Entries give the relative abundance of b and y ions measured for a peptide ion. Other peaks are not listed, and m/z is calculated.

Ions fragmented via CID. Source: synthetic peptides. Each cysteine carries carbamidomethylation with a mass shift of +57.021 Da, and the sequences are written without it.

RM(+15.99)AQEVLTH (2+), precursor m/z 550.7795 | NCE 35
156.077	137	y1
235.142	7	y4(2+)
252.123	5	b4(2+)
257.124	442	y2
304.144	4	b2
316.645	13	b5(2+)
366.179	36	b6(2+)
370.208	202	y3
375.181	11	b3
399.211	1	y7(2+)
422.721	58	b7(2+)
469.277	153	y4
472.729	8	y8(2+)
473.245	120	b8(2+)
503.239	30	b4
598.320	17	y5
632.282	216	b5
726.378	8	y6
731.350	352	b6
797.415	12	y7
844.435	810	b7
944.451	47	y8
945.482	999	b8

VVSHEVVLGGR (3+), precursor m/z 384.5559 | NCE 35
145.085	12	y3(2+)
175.119	27	y1
199.144	220	b2
201.627	324	y4(2+)
212.121	2	b4(2+)
232.140	72	y2
251.161	132	y5(2+)
276.642	20	b5(2+)
286.176	2	b3
289.162	999	y3
300.695	8	y6(2+)
326.177	194	b6(2+)
365.216	9	y7(2+)
375.711	730	b7(2+)
402.246	871	y4
423.235	77	b4
433.746	28	y8(2+)
460.764	87	b9(2+)
489.274	6	b10(2+)
501.314	180	y5
526.796	196	y10(2+)
552.278	75	b5
600.383	17	y6
651.346	388	b6
729.425	20	y7
750.414	290	b7

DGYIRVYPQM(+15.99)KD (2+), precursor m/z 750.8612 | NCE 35
262.140	40	y2
336.119	26	b3
352.690	6	b6(2+)
399.179	3	y6(2+)
409.175	62	y3
434.222	15	b7(2+)
448.713	2	y7(2+)
449.203	16	b4
537.234	25	y4
546.777	65	b9(2+)
583.305	52	y9(2+)
605.304	71	b5
620.295	69	b10(2+)
634.286	486	y5
684.342	204	b11(2+)
693.348	502	y11(2+)
704.373	130	b6
797.350	75	y6
867.436	999	b7
896.418	32	y7
964.489	41	b8
1052.519	41	y8
1092.547	163	b9
1165.603	10	y9
1239.583	114	b10
1367.678	3	b11

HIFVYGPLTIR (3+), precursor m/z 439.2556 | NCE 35
126.079	55	b2(2+)
144.605	6	y2(2+)
175.119	53	y1
195.129	142	y3(2+)
249.147	15	b4(2+)
251.671	80	y4(2+)
288.203	157	y2
300.197	999	y5(2+)
328.708	905	y6(2+)
330.679	247	b5(2+)
359.190	689	b6(2+)
389.251	278	y3
398.219	22	b3
410.240	193	y7(2+)
459.774	14	y8(2+)
464.258	212	b8(2+)
497.287	361	b4
502.335	222	y4
514.782	125	b9(2+)
571.324	23	b10(2+)
599.388	405	y5
656.409	223	y6
660.350	377	b5
717.372	562	b6
814.425	9	b7
819.472	8	y7
1028.556	1	b9

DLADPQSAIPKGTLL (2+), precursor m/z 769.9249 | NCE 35
229.118	21	b2
245.186	12	y2
300.155	18	b3
346.234	1	y3
371.247	1	y7(2+)
403.255	2	y4
415.182	71	b4
512.235	5	b5
514.311	4	y10(2+)
531.350	15	y5
562.837	371	y11(2+)
568.801	3	b11(2+)
597.312	2	b12(2+)
620.351	78	y12(2+)
628.403	999	y6
640.294	45	b6
647.836	80	b13(2+)
655.869	83	y13(2+)
704.378	363	b14(2+)
712.411	22	y14(2+)
727.326	56	b7
741.487	220	y7
798.363	208	b8
812.524	67	y8
899.556	89	y9
911.447	934	b9
1008.500	13	b10
1027.615	11	y10
1124.667	258	y11
1136.595	10	b11
1193.616	10	b12
1239.694	64	y12
1294.664	64	b13
1310.731	13	y13
1407.748	3	b14

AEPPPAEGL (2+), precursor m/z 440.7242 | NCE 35
132.102	14	y1
189.123	33	y2
201.087	20	b2
298.140	10	b3
318.166	999	y3
389.203	18	y4
395.193	57	b4
486.256	49	y5
492.245	16	b5
563.282	24	b6
583.309	12	y6
680.361	34	y7
692.325	53	b7
749.346	55	b8
809.404	1	y8

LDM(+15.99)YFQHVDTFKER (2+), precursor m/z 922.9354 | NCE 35
304.162	26	y2
376.154	24	b3
432.257	52	y3
476.205	14	b7(2+)
516.267	21	y8(2+)
525.739	3	b8(2+)
539.217	18	b4
579.325	86	y4
580.296	34	y9(2+)
583.253	5	b9(2+)
633.777	12	b10(2+)
653.831	80	y10(2+)
680.373	668	y5
686.285	64	b5
707.311	20	b11(2+)
735.362	92	y11(2+)
771.358	3	b12(2+)
795.400	486	y6
808.880	999	y12(2+)
814.344	64	b6
866.393	60	y13(2+)
894.468	361	y7
951.403	106	b7
1031.527	567	y8
1050.471	162	b8
1159.585	173	y9
1165.498	346	b9
1266.546	45	b10
1306.654	185	y10
1413.614	36	b11
1469.717	29	y11
1541.709	19	b12
1616.753	2	y12
1670.752	16	b13

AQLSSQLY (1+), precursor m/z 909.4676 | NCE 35
295.165	9	y2
313.187	39	b3
400.219	35	b4
423.224	37	y3
487.251	54	b5
510.256	55	y4
597.288	208	y5
615.310	332	b6
710.372	572	y6
728.394	999	b7
838.430	15	y7

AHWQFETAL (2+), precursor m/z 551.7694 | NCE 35
203.139	53	y2
209.103	15	b2
262.124	2	b4(2+)
304.187	75	y3
395.183	12	b3
400.180	3	b6(2+)
433.229	57	y4
450.704	91	b7(2+)
486.222	999	b8(2+)
516.251	4	y8(2+)
523.241	85	b4
580.298	64	y5
670.310	75	b5
708.356	6	y6
799.352	171	b6
894.436	17	y7
900.400	157	b7
971.437	224	b8
1031.495	1	y8

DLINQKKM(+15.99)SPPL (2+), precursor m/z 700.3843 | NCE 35
229.118	370	b2
229.155	370	y2
326.207	902	y3
342.202	99	b3
408.736	4	y7(2+)
413.239	106	y4
456.245	59	b4
494.268	10	b8(2+)
529.787	458	y9(2+)
537.784	27	b9(2+)
560.275	55	y5
584.304	98	b5
586.311	396	b10(2+)
586.329	396	y10(2+)
634.837	134	b11(2+)
642.871	999	y11(2+)
688.370	218	y6
712.399	22	b6
816.465	263	y7
840.494	111	b7
944.523	107	y8
987.529	123	b8
1058.566	284	y9
1074.561	682	b9
1171.614	75	b10
1171.650	75	y10

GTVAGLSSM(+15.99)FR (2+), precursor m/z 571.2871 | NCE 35
175.119	46	y1
258.145	73	b3
322.147	284	y5(2+)
322.187	284	y2
329.182	194	b4
378.689	7	y6(2+)
386.203	72	b5
407.200	31	y7(2+)
442.718	73	y8(2+)
469.223	195	y3
492.253	257	y9(2+)
499.287	289	b6
542.776	39	y10(2+)
556.255	535	y4
586.320	126	b7
643.287	999	y5
673.352	80	b8
756.371	275	y6
813.392	863	y7
820.387	222	b9
884.429	371	y8
967.455	102	b10
983.498	23	y9

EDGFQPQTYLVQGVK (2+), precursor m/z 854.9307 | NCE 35
246.181	1	y2
302.098	7	b3
303.203	21	y3
431.261	131	y4
449.167	27	b4
530.330	46	y5
566.822	25	y10(2+)
577.225	152	b5
630.851	41	y11(2+)
643.414	79	y6
674.278	5	b6
704.385	5	y12(2+)
732.896	48	y13(2+)
802.337	15	b7
806.477	65	y7
903.384	13	b8
907.525	67	y8
1035.583	16	y9
1066.448	20	b9
1132.636	999	y10
1179.532	16	b10
1260.695	98	y11
1278.600	27	b11
1406.659	15	b12
1407.763	13	y12
1463.680	3	b13
1464.785	4	y13
1562.749	19	b14

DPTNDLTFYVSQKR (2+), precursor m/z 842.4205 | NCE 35
303.214	4	y2
314.135	3	b3
428.178	17	b4
431.272	9	y3
464.256	1	y7(2+)
514.780	2	y8(2+)
518.305	59	y4
543.205	22	b5
571.322	5	y9(2+)
617.373	35	y5
628.835	9	y10(2+)
656.289	24	b6
685.857	34	y11(2+)
736.381	43	y12(2+)
755.365	1	b13(2+)
757.336	15	b7
780.436	67	y6
784.907	999	y13(2+)
904.405	14	b8
927.505	65	y7
1028.552	82	y8
1067.468	12	b9
1141.636	58	y9
1166.536	15	b10
1253.568	2	b11
1256.663	21	y10
1370.706	15	y11
1381.627	2	b12
1471.754	5	y12
1509.722	3	b13